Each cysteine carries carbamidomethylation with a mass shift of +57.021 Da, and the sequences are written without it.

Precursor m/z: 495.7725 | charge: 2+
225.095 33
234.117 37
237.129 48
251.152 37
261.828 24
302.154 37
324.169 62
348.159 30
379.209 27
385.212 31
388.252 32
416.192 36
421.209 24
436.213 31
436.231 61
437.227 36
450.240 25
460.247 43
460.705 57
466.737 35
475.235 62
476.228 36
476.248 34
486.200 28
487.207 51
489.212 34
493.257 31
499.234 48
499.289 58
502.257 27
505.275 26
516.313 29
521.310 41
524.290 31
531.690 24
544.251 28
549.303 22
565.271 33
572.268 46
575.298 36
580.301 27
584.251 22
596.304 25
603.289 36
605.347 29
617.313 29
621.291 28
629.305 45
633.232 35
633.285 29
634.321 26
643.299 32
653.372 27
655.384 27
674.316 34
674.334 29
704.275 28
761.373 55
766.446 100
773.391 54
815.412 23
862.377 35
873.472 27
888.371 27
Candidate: SHLHQAVAK
Confidence in the match: 99%
PTMs: none
Formula: C43H71N15O12
Calculated monoisotopic mass: 989.5407 Da
Mass error: -10.3 ppm
Intensity explained: 24%
Bonds covered: 6 of 8
Precursor neutral mass: 989.530 Da
Peptide ends: one end was not made by the enzyme
Fragment assignments:
mz,ion
388.252,y4
516.313,y5 +Q
653.372,y6 +H
766.446,y7 +L
225.095,b2 +SH
475.235,b4 +LH
603.289,b5 +Q
302.154,b5++
674.334,b6 +A
773.391,b7 +V
499.289,y5-NH3
575.298,a5
450.240,internal-LHQA

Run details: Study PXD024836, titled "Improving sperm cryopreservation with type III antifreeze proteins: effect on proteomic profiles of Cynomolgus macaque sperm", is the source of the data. Recorded for this sample: organism: Macaca fascicularis; material: sperm. The peptides come from proteins digested with trypsin. The instrument was timsTOF Pro.